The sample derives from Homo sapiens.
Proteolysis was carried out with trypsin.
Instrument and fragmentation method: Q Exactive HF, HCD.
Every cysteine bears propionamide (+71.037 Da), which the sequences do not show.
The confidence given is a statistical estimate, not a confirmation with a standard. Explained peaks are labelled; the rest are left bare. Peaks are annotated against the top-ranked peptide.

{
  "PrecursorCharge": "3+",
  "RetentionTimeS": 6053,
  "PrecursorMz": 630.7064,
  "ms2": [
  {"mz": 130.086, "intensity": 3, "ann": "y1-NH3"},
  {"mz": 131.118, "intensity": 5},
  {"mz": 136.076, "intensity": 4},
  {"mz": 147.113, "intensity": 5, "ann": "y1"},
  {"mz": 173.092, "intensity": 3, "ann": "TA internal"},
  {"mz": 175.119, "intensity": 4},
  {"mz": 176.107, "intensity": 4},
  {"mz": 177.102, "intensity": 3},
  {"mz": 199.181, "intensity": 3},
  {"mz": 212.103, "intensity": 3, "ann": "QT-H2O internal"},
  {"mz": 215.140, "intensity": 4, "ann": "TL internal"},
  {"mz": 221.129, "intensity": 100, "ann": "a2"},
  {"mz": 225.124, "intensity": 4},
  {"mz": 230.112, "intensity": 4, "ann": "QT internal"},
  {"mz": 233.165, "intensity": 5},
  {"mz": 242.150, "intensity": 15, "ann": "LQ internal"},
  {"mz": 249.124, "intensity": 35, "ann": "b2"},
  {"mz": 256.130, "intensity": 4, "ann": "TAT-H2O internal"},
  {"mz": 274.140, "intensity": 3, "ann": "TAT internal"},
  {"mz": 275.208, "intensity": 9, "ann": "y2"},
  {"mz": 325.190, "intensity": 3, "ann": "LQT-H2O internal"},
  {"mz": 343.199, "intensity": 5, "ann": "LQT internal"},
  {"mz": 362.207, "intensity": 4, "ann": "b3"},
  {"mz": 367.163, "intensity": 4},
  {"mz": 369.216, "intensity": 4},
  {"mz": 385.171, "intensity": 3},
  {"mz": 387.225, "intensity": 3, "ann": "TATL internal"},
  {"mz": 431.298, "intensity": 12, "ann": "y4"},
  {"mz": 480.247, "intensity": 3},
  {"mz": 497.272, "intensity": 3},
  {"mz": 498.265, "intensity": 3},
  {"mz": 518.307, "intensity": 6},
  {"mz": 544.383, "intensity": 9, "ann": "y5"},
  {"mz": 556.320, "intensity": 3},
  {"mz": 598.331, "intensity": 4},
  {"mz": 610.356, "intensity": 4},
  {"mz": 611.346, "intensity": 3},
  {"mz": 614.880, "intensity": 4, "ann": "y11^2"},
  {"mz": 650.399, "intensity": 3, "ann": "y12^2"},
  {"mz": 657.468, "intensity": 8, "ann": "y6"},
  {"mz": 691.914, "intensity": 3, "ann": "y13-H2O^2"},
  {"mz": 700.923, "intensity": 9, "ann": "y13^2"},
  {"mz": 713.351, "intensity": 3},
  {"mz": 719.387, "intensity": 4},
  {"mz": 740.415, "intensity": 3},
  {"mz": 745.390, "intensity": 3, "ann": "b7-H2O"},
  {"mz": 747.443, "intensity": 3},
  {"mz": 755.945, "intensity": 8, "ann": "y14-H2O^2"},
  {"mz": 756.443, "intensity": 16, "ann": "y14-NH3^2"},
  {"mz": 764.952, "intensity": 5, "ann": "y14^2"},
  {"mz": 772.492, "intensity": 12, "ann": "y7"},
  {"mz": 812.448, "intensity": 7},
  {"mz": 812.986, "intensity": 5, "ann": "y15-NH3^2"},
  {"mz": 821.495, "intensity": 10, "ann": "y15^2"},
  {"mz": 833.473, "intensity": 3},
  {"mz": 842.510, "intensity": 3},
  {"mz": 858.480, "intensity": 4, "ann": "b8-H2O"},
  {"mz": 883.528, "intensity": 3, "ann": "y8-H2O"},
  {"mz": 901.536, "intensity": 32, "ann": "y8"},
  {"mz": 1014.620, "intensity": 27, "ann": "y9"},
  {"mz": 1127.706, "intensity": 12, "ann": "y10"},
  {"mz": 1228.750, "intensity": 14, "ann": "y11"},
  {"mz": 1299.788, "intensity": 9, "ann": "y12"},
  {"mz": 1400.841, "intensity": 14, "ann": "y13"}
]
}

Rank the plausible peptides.
TFLQTATLIEDILGVKK
Estimated probability: 0.99